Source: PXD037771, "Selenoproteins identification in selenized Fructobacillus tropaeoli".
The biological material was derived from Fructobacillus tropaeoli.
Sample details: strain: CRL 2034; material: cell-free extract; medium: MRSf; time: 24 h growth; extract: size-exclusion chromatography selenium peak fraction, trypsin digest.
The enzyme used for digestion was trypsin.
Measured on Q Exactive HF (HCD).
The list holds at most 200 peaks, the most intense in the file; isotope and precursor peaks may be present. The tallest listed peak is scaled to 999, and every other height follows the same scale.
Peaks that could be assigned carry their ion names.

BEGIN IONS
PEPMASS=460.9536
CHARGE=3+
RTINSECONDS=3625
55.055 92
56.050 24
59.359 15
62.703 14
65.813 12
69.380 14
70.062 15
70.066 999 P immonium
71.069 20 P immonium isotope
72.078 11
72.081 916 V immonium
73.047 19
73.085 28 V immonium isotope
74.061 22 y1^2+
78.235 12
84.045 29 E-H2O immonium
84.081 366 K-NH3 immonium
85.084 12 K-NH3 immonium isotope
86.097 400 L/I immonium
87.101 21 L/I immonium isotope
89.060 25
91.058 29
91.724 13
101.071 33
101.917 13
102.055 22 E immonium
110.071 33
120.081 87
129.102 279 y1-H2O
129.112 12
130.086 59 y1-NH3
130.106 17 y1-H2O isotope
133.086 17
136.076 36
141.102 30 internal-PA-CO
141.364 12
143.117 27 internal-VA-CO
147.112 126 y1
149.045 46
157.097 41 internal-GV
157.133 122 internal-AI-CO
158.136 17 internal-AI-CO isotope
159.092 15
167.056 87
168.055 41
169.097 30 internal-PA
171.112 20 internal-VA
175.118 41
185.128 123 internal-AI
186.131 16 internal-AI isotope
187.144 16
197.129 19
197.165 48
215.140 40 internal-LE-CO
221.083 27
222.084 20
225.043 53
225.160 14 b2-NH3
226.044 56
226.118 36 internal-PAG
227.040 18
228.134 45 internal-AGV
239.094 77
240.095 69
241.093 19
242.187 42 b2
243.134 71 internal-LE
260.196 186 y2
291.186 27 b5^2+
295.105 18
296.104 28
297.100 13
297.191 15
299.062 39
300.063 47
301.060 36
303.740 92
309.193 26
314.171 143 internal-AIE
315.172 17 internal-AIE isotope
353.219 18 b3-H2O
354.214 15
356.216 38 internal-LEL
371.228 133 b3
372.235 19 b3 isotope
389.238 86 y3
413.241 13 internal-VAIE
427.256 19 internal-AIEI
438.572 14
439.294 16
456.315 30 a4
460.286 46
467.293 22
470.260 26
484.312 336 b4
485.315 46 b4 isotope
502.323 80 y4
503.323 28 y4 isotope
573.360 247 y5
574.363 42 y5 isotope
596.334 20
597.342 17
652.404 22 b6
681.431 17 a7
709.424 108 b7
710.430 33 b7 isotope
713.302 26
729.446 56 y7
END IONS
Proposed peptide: KLELPAGVAIEIK
Estimated probability: 99%
Explained intensity: 77%
Bond coverage: 11 of 12
Protein: Small ribosomal subunit protein uS10 (rpsJ, A0A3F3HGQ8)
Protein's organism: Fructobacillus tropaeoli
Observed mass: 1379.839 Da